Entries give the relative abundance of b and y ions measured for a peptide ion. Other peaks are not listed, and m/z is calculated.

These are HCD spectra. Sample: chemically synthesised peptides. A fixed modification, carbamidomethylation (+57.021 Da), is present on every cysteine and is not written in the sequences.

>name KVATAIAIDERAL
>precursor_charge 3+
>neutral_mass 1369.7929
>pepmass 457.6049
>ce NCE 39
Product m/z	RelativeIntensity	assignment
132.102	3	y1+
203.139	4	y2+
228.171	2	b2+
299.208	7	b3+
359.240	19	y3+
400.255	5	b4+
471.293	37	b5+
488.283	100	y4+
584.377	16	b6+
603.310	81	y5+
655.414	7	b7+
716.394	19	y6+
787.431	19	y7+

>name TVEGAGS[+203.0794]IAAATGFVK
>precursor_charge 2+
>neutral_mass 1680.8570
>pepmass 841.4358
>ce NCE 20
Product m/z	RelativeIntensity	assignment
147.113	18	y1+
201.123	50	b2+
246.181	14	y2+
330.166	33	b3+
387.187	9	b4+
393.250	10	y3+
450.271	28	y4+
458.225	40	b5+
515.246	17	b6+
551.319	28	y5+
622.356	35	y6+
676.856	1	y13++
693.393	49	y7+
741.378	25	y14++
764.430	100	y8+
877.514	30	y9+
1167.626	6	y10+
1224.647	20	y11+
1295.684	3	y12+
1352.706	8	y13+
1481.748	5	y14+

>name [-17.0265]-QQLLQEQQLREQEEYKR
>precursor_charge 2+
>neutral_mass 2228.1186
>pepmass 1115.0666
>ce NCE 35
Product m/z	RelativeIntensity	assignment
175.119	100	y1+
240.098	23	b2+
303.214	9	y2+
353.182	78	b3+
466.266	58	b4+
569.286	3	y8++
594.325	8	b5+
595.320	25	y4+
625.828	4	y9++
689.857	4	y10++
723.367	10	b6+
724.362	9	y5+
753.887	31	y11++
818.408	5	y12++
851.426	2	b7+
852.421	16	y6+
882.437	4	y13++
938.979	4	y14++
979.484	3	b8+
981.464	15	y7+
995.521	4	y15++
1092.568	4	b9+
1137.565	1	y8+
1248.670	6	b10+
1377.712	6	b11+
1378.707	3	y10+
1505.771	3	b12+
1506.766	2	y11+
1634.813	9	b13+
1635.808	6	y12+
1763.856	11	b14+
1926.919	3	b15+

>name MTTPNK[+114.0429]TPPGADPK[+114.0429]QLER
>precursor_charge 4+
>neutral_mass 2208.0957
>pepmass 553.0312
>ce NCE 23
Product m/z	RelativeIntensity	assignment
175.119	4	y1+
233.095	8	b2+
304.162	2	y2+
334.143	3	b3+
394.192	3	b6++
417.246	8	y3+
441.233	39	y11+++
442.751	39	y6++
444.716	12	b7++
474.916	2	y12+++
493.242	6	b8++
500.265	2	y7++
535.783	1	y8++
541.769	2	b9++
545.304	5	y4+
564.294	2	y9++
598.293	2	b15+++
612.820	49	y10++
625.994	19	y15+++
659.676	12	y16+++
661.347	100	y11++
693.359	7	y17+++
711.870	5	y12++
787.377	2	b6+
884.495	7	y6+
888.424	13	b7+
938.487	2	y15++

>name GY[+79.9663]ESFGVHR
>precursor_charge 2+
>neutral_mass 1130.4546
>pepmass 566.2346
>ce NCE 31
Product m/z	RelativeIntensity	assignment
175.119	37	y1+
301.058	99	b2+
308.172	4	y5++
312.178	55	y2+
351.688	4	y6++
411.246	15	y3+
416.209	9	y7++
430.101	55	b3+
468.268	95	y4+
517.133	15	b4+
537.724	10	y8++
615.336	59	y5+
664.201	2	b5+
702.368	100	y6+
721.223	2	b6+
820.291	2	b7+
831.411	58	y7+
957.350	5	b8+

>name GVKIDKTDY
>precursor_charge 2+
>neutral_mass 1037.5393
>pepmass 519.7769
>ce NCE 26
Product m/z	RelativeIntensity	assignment
157.097	8	b2+
182.081	11	y1+
285.192	6	b3+
297.108	10	y2+
371.727	1	b7++
398.156	3	y3+
398.276	14	b4+
429.240	46	b8++
441.732	100	y7++
491.266	5	y8++
513.303	6	b5+
526.251	7	y4+
641.278	25	y5+
641.398	5	b6+
742.446	5	b7+
754.362	42	y6+
857.473	5	b8+
882.457	21	y7+

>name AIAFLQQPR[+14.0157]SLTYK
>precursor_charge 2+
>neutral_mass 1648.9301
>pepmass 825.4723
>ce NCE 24
Product m/z	RelativeIntensity	assignment
147.113	10	y1+
256.166	22	b3+
310.176	37	y2+
403.234	39	b4+
411.224	7	y3+
516.318	12	b5+
624.359	21	y10++
644.377	13	b6+
670.888	10	b12++
697.893	58	y11++
733.412	94	y12++
772.435	30	b7+
878.509	100	y7+
1006.568	40	y8+
1134.627	51	y9+
1239.721	7	b11+
1247.711	26	y10+
1340.769	11	b12+
1503.832	9	b13+

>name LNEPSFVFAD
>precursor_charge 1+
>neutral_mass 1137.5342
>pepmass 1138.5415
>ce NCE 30
Product m/z	RelativeIntensity	assignment
205.082	7	y2+
228.134	56	b2+
352.150	25	y3+
357.177	84	b3+
451.219	13	y4+
454.230	12	b4+
541.262	23	b5+
598.287	10	y5+
688.330	69	b6+
782.372	98	y7+
787.398	100	b7+
911.415	9	y8+
934.467	29	b8+
1005.504	13	b9+

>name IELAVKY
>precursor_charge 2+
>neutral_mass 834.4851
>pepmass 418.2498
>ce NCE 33
Product m/z	RelativeIntensity	assignment
182.081	13	y1+
243.134	75	b2+
310.176	100	y2+
356.218	8	b3+
409.245	25	y3+
427.255	3	b4+
480.282	20	y4+
593.366	34	y5+
722.408	23	y6+

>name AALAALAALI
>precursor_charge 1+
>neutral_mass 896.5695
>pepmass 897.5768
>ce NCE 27
Product m/z	RelativeIntensity	assignment
245.186	1	y2+
256.166	10	b3+
327.203	22	b4+
398.240	51	b5+
500.344	2	y5+
511.324	56	b6+
582.361	92	b7+
653.398	100	b8+
766.482	21	b9+

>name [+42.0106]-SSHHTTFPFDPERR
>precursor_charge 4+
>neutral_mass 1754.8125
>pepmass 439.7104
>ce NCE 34
Product m/z	RelativeIntensity	assignment
166.114	8	y2++
175.119	13	y1+
246.104	3	b4++
279.161	100	y4++
296.627	2	b5++
306.159	3	y7+++
331.220	5	y2+
336.675	2	y5++
347.151	1	b6++
354.141	9	b3+
410.209	7	y6++
458.735	36	y7++
460.263	1	y3+
469.212	2	b8++
491.200	8	b4+
532.270	6	y8++
557.315	12	y4+
582.793	2	y9++
592.247	3	b5+
633.317	2	y10++
672.342	1	y5+
693.295	3	b6+
701.847	2	y11++
840.363	2	b7+

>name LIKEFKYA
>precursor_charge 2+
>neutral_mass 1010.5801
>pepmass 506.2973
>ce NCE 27
Product m/z	RelativeIntensity	assignment
227.175	26	b2+
253.118	29	y2+
355.270	3	b3+
381.213	6	y3+
393.213	49	y6++
449.755	23	y7++
461.773	25	b7++
484.313	11	b4+
528.282	12	y4+
631.381	9	b5+
657.324	22	y5+
759.476	18	b6+
785.419	100	y6+
898.503	8	y7+

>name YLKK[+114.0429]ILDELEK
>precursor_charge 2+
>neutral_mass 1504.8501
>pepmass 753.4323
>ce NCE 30
Product m/z	RelativeIntensity	assignment
147.113	28	y1+
276.155	22	y2+
277.155	15	b2+
389.239	15	y3+
405.250	5	b3+
518.282	29	y4+
559.316	3	b8++
615.359	100	y9++
615.858	76	b9++
633.309	24	y5+
647.388	28	b4+
671.901	30	y10++
680.380	5	b10++
746.393	34	y6+
760.472	16	b5+
859.477	48	y7+
873.556	9	b6+
988.583	17	b7+
1101.615	54	y8+
1117.625	11	b8+
1229.710	25	y9+
1230.709	25	b9+
1359.752	10	b10+